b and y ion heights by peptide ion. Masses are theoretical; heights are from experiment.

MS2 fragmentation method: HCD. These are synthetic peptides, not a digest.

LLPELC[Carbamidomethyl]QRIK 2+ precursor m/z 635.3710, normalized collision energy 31
moz=147.113, I=0.12, label=y(1)
moz=227.175, I=0.08, label=b(2)
moz=260.197, I=0.03, label=y(2)
moz=409.239, I=0.02, label=y(6) 2+
moz=473.761, I=0.02, label=y(7) 2+
moz=522.287, I=1.00, label=y(8) 2+
moz=578.829, I=0.03, label=y(9) 2+
moz=704.387, I=0.08, label=y(5)
moz=817.471, I=0.13, label=y(6)
moz=946.514, I=0.09, label=y(7)
moz=1043.567, I=0.30, label=y(8)

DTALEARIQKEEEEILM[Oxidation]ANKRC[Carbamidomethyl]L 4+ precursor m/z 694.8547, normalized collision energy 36
moz=132.102, I=0.10, label=y(1)
moz=217.082, I=1.00, label=b(2)
moz=288.119, I=0.45, label=b(3)
moz=292.133, I=0.10, label=y(2)
moz=341.181, I=0.01, label=y(8) 3+
moz=345.689, I=0.04, label=y(5) 2+
moz=379.196, I=0.01, label=b(7) 2+
moz=381.208, I=0.11, label=y(6) 2+
moz=401.203, I=0.10, label=b(4)
moz=448.234, I=0.26, label=y(3)
moz=454.726, I=0.19, label=y(7) 2+
moz=511.268, I=0.25, label=y(8) 2+
moz=530.246, I=0.02, label=b(5)
moz=548.269, I=0.04, label=b(14) 3+
moz=567.810, I=0.16, label=y(9) 2+
moz=576.329, I=0.19, label=y(4)
moz=593.631, I=0.03, label=y(14) 3+
moz=628.336, I=0.05, label=b(11) 2+
moz=632.331, I=0.09, label=y(10) 2+
moz=690.372, I=0.33, label=y(5)
moz=692.857, I=0.02, label=b(12) 2+
moz=696.349, I=0.02, label=b(18) 3+
moz=696.852, I=0.10, label=y(11) 2+
moz=726.045, I=0.04, label=y(17) 3+
moz=749.724, I=0.41, label=y(18) 3+
moz=757.378, I=0.10, label=b(13) 2+
moz=757.384, I=0.10, label=b(7)
moz=761.409, I=0.60, label=y(6)
moz=792.739, I=0.62, label=y(19) 3+
moz=821.900, I=0.04, label=b(14) 2+
moz=825.895, I=0.09, label=y(13) 2+
moz=830.433, I=0.59, label=y(20) 3+
moz=854.112, I=0.63, label=y(21) 3+
moz=870.468, I=0.07, label=b(8)
moz=889.942, I=0.04, label=y(14) 2+
moz=908.444, I=0.29, label=y(7)
moz=998.527, I=0.05, label=b(9)
moz=1021.528, I=0.19, label=y(8)
moz=1134.612, I=0.05, label=y(9)

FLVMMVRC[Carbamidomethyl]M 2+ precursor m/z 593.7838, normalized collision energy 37
moz=150.058, I=0.05, label=y(1)
moz=261.160, I=0.61, label=b(2)
moz=310.089, I=0.08, label=y(2)
moz=360.228, I=0.10, label=b(3)
moz=466.190, I=0.10, label=y(3)
moz=565.258, I=0.23, label=y(4)
moz=696.299, I=0.60, label=y(5)
moz=827.339, I=0.95, label=y(6)
moz=926.408, I=1.00, label=y(7)
moz=1039.492, I=0.14, label=y(8)

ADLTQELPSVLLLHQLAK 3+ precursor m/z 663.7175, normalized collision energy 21
moz=147.113, I=0.04, label=y(1)
moz=187.071, I=0.08, label=b(2)
moz=300.155, I=0.25, label=b(3)
moz=401.203, I=0.32, label=b(4)
moz=529.262, I=0.11, label=b(5)
moz=596.352, I=0.09, label=y(5)
moz=609.882, I=0.33, label=y(11) 2+
moz=666.424, I=0.39, label=y(12) 2+
moz=730.945, I=0.69, label=y(13) 2+
moz=771.388, I=0.07, label=b(7)
moz=794.975, I=0.97, label=y(14) 2+
moz=822.520, I=0.05, label=y(7)
moz=845.499, I=1.00, label=y(15) 2+
moz=902.041, I=0.16, label=y(16) 2+
moz=1218.757, I=0.06, label=y(11)

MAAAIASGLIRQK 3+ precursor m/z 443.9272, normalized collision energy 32
moz=147.113, I=0.07, label=y(1)
moz=203.085, I=0.42, label=b(2)
moz=272.682, I=0.01, label=y(4) 2+
moz=274.122, I=0.19, label=b(3)
moz=275.171, I=0.02, label=y(2)
moz=329.224, I=0.02, label=y(5) 2+
moz=345.159, I=0.06, label=b(4)
moz=357.735, I=0.06, label=y(6) 2+
moz=401.251, I=0.23, label=y(7) 2+
moz=431.272, I=0.17, label=y(3)
moz=436.769, I=0.36, label=y(8) 2+
moz=458.243, I=0.02, label=b(5)
moz=493.311, I=0.23, label=y(9) 2+
moz=528.830, I=0.20, label=y(10) 2+
moz=544.357, I=0.23, label=y(4)
moz=564.348, I=0.27, label=y(11) 2+
moz=599.867, I=0.21, label=y(12) 2+
moz=657.441, I=0.09, label=y(5)
moz=714.462, I=0.41, label=y(6)
moz=801.494, I=0.83, label=y(7)
moz=872.531, I=1.00, label=y(8)
moz=985.615, I=0.11, label=y(9)
moz=1056.652, I=0.05, label=y(10)